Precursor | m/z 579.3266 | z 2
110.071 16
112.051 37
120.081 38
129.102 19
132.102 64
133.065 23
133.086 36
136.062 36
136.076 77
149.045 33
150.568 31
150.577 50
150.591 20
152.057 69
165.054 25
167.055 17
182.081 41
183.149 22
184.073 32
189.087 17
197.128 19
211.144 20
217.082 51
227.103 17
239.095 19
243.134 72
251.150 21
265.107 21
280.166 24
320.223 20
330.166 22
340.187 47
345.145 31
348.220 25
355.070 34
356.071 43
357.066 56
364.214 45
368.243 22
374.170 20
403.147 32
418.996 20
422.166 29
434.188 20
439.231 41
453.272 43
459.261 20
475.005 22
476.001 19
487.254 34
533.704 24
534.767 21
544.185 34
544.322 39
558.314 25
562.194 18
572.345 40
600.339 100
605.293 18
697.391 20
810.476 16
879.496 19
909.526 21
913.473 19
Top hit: FPELLPLSEL
Confidence in the match: almost certain, 99%
Modified residues: none
Formula: C56H88N10O16
Theoretical neutral mass: 1156.6380 Da
Precursor neutral mass: 1156.639 Da
Residues the ladder does not order: F1-E3, S8-E9
Ions assigned: 120.081 (imm. F) | 132.102 (y1) | 243.134 (y2-H2O) | 330.166 (y3-H2O) | 340.187 (PEL internal) | 374.170 (b3) | 453.272 (PELL internal) | 459.261 (a4) | 487.254 (b4) | 558.314 (y5) | 572.345 (a5) | 600.339 (b5) | 697.391 (b6) | 810.476 (b7) | 879.496 (b8-H2O)

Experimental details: The biological material was derived from Homo sapiens. Experimental condition: extract: HLA-I bound peptides (immunoprecipitation). These peptides were analyzed without prior protease digestion. Acquisition details: instrument Orbitrap Fusion Lumos, fragmentation HCD.